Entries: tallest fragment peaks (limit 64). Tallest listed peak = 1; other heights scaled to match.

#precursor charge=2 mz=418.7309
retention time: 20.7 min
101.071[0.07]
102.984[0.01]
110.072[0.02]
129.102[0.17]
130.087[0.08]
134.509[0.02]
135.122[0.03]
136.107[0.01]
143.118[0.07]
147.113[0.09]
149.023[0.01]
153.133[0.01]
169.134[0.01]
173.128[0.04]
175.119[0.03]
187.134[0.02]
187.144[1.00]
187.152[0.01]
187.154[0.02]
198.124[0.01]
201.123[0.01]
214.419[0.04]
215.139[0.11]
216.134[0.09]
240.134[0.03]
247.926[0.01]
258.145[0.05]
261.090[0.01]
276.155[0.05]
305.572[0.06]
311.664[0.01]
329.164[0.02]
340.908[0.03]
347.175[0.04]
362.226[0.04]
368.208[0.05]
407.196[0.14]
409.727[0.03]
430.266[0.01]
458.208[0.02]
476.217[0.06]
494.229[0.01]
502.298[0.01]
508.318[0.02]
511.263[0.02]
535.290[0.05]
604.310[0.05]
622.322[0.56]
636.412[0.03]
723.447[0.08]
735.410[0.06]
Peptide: TLSKMEK
Estimated confidence: 99%
Formula: C35H65N9O12S
Calculated monoisotopic mass: 835.4473 Da
Mass error: -0.1 ppm
Share of listed intensity explained: 79%
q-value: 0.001
Organism: Mus musculus
Peak assignments:
a2	187.14
y5	622.32
y1-18	129.10
y3	407.20
b2	215.14
int. SK	216.13
y1	147.11
y1-17	130.09
int. SKME	476.22
y6	735.41
y6^2+	368.21
y5-18	604.31
y2-18	258.15
y4	535.29
y2	276.16
int. LS-28	173.13
int. SKM	347.18
p-18^2+	409.73
int. SKM-18	329.16
int. LS	201.12
y5^2+	311.66
int. ME	261.09
int. SK-18	198.12
b4	430.27

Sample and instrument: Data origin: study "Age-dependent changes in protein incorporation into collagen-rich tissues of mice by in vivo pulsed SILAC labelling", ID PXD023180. The analysed material came from Mus musculus. The sample: treatment: pulsed SILAC heavy lysine diet. For digestion, trypsin was used. Peptide fragmentation: HCD.